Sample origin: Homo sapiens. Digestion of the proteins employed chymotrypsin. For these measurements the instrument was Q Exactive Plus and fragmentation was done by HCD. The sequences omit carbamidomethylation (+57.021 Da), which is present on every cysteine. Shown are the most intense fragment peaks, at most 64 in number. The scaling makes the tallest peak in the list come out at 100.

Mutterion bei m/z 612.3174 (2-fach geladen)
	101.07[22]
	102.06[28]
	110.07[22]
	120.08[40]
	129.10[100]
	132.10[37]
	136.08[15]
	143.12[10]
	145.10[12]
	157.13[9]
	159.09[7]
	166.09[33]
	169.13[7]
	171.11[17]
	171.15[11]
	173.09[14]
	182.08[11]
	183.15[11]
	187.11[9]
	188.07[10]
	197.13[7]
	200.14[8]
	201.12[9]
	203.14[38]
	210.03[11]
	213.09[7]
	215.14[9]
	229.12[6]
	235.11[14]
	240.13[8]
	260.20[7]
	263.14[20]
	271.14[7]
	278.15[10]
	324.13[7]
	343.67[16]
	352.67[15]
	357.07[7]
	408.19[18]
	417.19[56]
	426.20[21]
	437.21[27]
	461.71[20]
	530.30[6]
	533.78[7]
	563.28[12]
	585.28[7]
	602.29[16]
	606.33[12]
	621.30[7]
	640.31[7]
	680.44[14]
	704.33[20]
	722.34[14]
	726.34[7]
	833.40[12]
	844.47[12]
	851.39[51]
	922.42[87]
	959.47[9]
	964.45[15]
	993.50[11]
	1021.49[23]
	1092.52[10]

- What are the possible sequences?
  HGELPSTEAVAL
Est. probability: 99%
Alternatives: nothing close

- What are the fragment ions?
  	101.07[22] ?
	102.06[28] immonium E
	110.07[22] immonium H
	120.08[40] ?
	129.10[100] ?
	132.10[37] y1
	136.08[15] ?
	143.12[10] int AV-CO
	145.10[12] ?
	157.13[9] ?
	159.09[7] ?
	166.09[33] ?
	169.13[7] ?
	171.11[17] int AV
	171.15[11] ?
	173.09[14] ?
	182.08[11] ?
	183.15[11] ?
	187.11[9] ?
	188.07[10] ?
	197.13[7] ?
	200.14[8] ?
	201.12[9] ?
	203.14[38] y2
	210.03[11] ?
	213.09[7] ?
	215.14[9] ?
	229.12[6] ?
	235.11[14] ?
	240.13[8] ?
	260.20[7] ?
	263.14[20] ?
	271.14[7] ?
	278.15[10] ?
	324.13[7] b3
	343.67[16] ?
	352.67[15] b7-H2O^2
	357.07[7] ?
	408.19[18] ?
	417.19[56] b8-H2O^2
	426.20[21] b8^2
	437.21[27] b4
	461.71[20] b9^2
	530.30[6] ?
	533.78[7] ?
	563.28[12] ?
	585.28[7] int PSTEAV
	602.29[16] ?
	606.33[12] ?
	621.30[7] b6
	640.31[7] ?
	680.44[14] ?
	704.33[20] b7-H2O
	722.34[14] b7
	726.34[7] ?
	833.40[12] ?
	844.47[12] ?
	851.39[51] b8
	922.42[87] b9
	959.47[9] ?
	964.45[15] ?
	993.50[11] a10
	1021.49[23] b10
	1092.52[10] b11

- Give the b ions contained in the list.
  b3, b4, b6, b7, b8, b9, b10 and b11.

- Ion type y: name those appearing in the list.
  y1 and y2.